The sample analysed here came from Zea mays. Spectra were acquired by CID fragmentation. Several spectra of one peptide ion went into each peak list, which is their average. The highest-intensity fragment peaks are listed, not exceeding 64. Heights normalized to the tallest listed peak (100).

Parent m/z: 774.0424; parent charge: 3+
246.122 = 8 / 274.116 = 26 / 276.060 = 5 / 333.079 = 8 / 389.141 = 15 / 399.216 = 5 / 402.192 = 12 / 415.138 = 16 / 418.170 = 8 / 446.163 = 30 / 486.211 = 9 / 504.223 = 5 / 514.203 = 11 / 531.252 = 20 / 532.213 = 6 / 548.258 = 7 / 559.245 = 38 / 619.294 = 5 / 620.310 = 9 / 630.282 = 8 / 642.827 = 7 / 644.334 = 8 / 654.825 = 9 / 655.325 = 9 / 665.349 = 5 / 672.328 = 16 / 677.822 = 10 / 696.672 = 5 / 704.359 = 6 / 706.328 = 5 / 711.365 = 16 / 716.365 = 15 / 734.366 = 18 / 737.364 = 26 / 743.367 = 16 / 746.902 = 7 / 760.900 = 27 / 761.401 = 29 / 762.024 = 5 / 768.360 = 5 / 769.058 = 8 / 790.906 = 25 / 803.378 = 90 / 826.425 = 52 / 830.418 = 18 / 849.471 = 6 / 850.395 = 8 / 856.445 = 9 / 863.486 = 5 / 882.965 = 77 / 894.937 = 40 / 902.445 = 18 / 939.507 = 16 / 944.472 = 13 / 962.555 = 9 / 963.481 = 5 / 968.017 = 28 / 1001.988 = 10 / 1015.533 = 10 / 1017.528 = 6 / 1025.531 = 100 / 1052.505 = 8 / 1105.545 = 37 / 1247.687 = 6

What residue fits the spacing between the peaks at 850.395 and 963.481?
The match is leucine or isoleucine (L/I): gap 113.086, residue mass 113.084.

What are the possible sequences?
* ESTDVEDLFLAHISGMDTLAR [firm, 99%]

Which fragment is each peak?
m/z 415.14: b4-H2O
m/z 504.22: a5
m/z 514.20: b5-H2O
m/z 532.21: b5
m/z 642.83: y12++
m/z 716.37: y13++
m/z 768.36: precursor-NH3+++
m/z 830.42: y15++
m/z 850.40: y8
m/z 894.94: y16++
m/z 944.47: y17++
m/z 963.48: y9
m/z 1001.99: y18++
m/z 1052.51: y19++

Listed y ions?
y8, y9, y12, y13, y15, y16, y17, y18 and y19.